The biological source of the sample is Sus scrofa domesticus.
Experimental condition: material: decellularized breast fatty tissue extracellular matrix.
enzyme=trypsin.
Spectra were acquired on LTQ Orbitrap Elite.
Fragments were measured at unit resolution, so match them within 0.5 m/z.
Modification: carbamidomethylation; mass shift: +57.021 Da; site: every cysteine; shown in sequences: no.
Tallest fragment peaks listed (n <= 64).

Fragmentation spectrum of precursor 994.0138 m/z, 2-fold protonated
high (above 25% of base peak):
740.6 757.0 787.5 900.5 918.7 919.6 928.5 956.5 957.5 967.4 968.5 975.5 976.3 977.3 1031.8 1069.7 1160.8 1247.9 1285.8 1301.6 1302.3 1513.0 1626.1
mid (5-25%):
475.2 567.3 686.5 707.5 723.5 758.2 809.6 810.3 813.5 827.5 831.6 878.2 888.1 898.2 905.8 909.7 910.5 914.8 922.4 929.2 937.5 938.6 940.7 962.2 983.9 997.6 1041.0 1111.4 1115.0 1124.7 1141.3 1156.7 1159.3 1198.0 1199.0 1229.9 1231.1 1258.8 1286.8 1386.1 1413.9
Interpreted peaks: 831.6 (y7), 918.7 (y8 +S), 1031.8 (y9 +L), 1160.8 (y10 +E), 1247.9 (y11 +S), 740.6 (b7), 827.5 (b8 +S), 1069.7 (b10 +EL), 1156.7 (b11 +S), 1285.8 (b12 +E), 1413.9 (b13 +Q), 1513.0 (b14 +V), 1626.1 (b15 +L), 723.5 (b7-NH3), 809.6 (b8-H2O), 919.6 (y8 M+1), 1286.8 (b12 M+1)
Sequences that fit:
1. VGNVQELSELSEQVLETL | 0.99
PTMs: none
Molecular formula: C85H143N21O33
Bond coverage: 9 of 17
Precursor neutral mass: 1986.013 Da
Order taken from the database: V1-L7, E16-L18